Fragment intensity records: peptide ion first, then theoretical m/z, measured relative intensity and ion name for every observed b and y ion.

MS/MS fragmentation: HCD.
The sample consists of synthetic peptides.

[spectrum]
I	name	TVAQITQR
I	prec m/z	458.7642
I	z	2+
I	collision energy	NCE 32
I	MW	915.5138
m/z	norm. int.	annotation
175.119	60	y1
201.123	240	b2
272.160	30	b3
303.178	30	y2
404.225	150	y3
517.309	250	y4
645.368	150	y5
716.405	999	y6
815.473	30	y7

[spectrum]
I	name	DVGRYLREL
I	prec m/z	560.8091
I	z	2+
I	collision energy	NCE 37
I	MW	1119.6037
m/z	norm. int.	annotation
132.102	140	y1
215.103	100	b2
417.246	80	y3
428.225	70	b4
430.741	90	b7^2+
453.761	60	y7^2+
495.262	70	b8^2+
503.296	999	y8^2+
530.330	80	y4
591.289	30	b5
693.393	180	y5
704.373	60	b6

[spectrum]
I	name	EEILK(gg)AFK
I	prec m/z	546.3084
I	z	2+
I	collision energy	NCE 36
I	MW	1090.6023
m/z	norm. int.	annotation
147.113	410	y1
259.092	649	b2
294.181	410	y2
360.724	40	y5^2+
365.218	699	y3
372.177	90	b3
417.266	40	y6^2+
607.356	999	y4
720.440	949	y5
833.524	440	y6
962.567	40	y7

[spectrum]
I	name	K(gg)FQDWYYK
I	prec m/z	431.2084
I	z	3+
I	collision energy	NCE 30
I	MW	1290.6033
m/z	norm. int.	annotation
147.113	749	y1
237.123	40	y3^2+
310.176	999	y2
387.676	50	y5^2+
390.214	500	b2
473.239	949	y3
518.272	110	b3
633.299	150	b4
659.319	390	y4
774.346	729	y5
902.404	130	y6
1049.473	40	y7

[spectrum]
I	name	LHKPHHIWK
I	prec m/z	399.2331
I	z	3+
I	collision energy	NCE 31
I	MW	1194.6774
m/z	norm. int.	annotation
147.113	350	y1
251.150	999	b2
292.171	410	y4^2+
307.182	20	b5^2+
333.192	430	y2
360.701	90	y5^2+
375.712	310	b6^2+
379.245	40	b3
409.227	160	y6^2+
432.254	70	b7^2+
446.276	160	y3
473.275	170	y7^2+
476.298	20	b4
541.804	90	y8^2+
583.335	240	y4
613.357	150	b5
720.394	120	y5
750.416	80	b6
817.447	380	y6
863.500	20	b7
945.542	10	y7

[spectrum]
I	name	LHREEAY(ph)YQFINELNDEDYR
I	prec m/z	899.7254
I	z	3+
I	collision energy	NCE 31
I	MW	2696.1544
m/z	norm. int.	annotation
175.119	90	y1
338.182	260	y2
490.205	420	b7^2+
571.737	110	b8^2+
635.766	999	b9^2+
697.279	90	y5
709.300	649	b10^2+
765.842	110	b11^2+
811.322	300	y6
887.385	90	b13^2+
924.406	320	y7
979.403	210	b7
1053.448	230	y8
1142.467	90	b8
1167.491	759	y9
1270.525	240	b9
1280.575	220	y10
1417.594	110	b10
1427.644	80	y11

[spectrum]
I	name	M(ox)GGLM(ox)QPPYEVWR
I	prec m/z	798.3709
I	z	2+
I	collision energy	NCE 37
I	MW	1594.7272
m/z	norm. int.	annotation
175.119	110	y1
205.064	260	b2
262.086	210	b3
361.198	100	y2
375.170	130	b4
425.216	20	y6^2+
460.267	120	y3
473.743	80	y7^2+
589.309	60	y4
650.264	10	b6
752.373	40	y5
849.425	250	y6
946.478	999	y7
1074.537	120	y8
1221.572	20	y9

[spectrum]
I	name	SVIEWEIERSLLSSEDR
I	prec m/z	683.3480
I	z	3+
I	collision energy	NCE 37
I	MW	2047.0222
m/z	norm. int.	annotation
175.119	589	y1
187.108	589	b2
290.146	360	y2
300.192	120	b3
419.188	30	y3
429.234	60	b4
506.221	80	y4
531.781	190	y9^2+
593.253	320	y5
596.302	100	y10^2+
615.314	20	b5
652.844	300	y11^2+
706.337	280	y6
717.365	350	y12^2+
810.405	999	y13^2+
819.421	80	y7
874.926	779	y14^2+
906.453	150	y8
931.468	799	y15^2+
1229.616	20	b10
1342.700	10	b11

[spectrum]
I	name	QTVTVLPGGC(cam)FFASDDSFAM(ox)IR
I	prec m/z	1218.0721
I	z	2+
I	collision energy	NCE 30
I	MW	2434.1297
m/z	norm. int.	annotation
175.119	143	y1
230.114	493	b2
288.203	78	y2
329.182	415	b3
430.230	558	b4
435.238	39	y3
506.276	104	y4
529.298	415	b5
638.287	117	y11^2+
642.382	182	b6
653.344	39	y5
740.376	571	y6
855.403	376	y7
897.385	882	y16^2+
953.927	285	y17^2+
970.430	143	y8
1057.462	298	y9
1128.499	350	y10
1275.567	208	y11
1422.636	130	y12
1582.667	39	y13
1639.688	39	y14
1696.709	117	y15
1793.762	999	y16
1906.846	143	y17

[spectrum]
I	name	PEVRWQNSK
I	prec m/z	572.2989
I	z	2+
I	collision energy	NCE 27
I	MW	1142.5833
m/z	norm. int.	annotation
147.113	270	y1
227.103	280	b2
234.145	230	y2
326.171	30	b3
348.188	190	y3
398.709	40	b6^2+
455.730	130	b7^2+
459.251	999	y7^2+
476.246	60	y4
482.272	140	b4
499.246	210	b8^2+
523.773	120	y8^2+
662.326	90	y5
668.352	50	b5
796.410	250	b6
818.427	80	y6
910.453	290	b7
917.495	220	y7
997.485	230	b8
1046.538	110	y8